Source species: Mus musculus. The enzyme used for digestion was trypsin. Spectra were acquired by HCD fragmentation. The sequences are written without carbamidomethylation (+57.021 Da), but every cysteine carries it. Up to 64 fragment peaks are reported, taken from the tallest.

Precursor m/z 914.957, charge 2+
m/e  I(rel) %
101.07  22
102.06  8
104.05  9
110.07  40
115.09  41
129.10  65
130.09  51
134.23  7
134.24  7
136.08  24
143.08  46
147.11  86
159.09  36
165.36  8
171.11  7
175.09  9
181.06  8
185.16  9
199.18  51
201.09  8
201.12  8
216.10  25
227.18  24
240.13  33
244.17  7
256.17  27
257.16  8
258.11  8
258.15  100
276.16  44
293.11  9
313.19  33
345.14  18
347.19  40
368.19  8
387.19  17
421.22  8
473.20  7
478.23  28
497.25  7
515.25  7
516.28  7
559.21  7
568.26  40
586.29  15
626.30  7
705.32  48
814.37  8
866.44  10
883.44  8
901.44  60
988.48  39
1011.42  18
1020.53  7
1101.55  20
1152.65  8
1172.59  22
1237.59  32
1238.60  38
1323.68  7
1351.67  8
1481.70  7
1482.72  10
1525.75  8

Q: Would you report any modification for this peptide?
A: Yes, modified as follows: carbamylation on the N-terminus.

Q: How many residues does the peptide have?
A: Residue count: 16.

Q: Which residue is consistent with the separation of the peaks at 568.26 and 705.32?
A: The observed gap, 137.06, agrees with the residue mass of histidine (H), 137.06.

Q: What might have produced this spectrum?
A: [Carbamyl]-VLGSQEALSPVHYEEK
Estimated probability: 90%

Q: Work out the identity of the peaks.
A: imm Q (101.07), imm E (102.06), imm H (110.07), a1 (115.09), y1-18 (129.10), y1-17 (130.09), imm Y (136.08), b1 (143.08), y1 (147.11), internal LG (171.11), internal EA (201.09), internal LS (201.12), internal SQ (216.10), b2 (256.17), internal QE (258.11), y2-18 (258.15), y2 (276.16), internal YE (293.11), b3 (313.19), internal SQE (345.14), y3-18 (387.19), internal SPVH (421.22), internal PVHY (497.25), internal HYEE (559.21), y4 (568.26), internal PVHYE (626.30), y5 (705.32), y7-18 (883.44), y7 (901.44), y8 (988.48), y9 (1101.55), y10 (1172.59)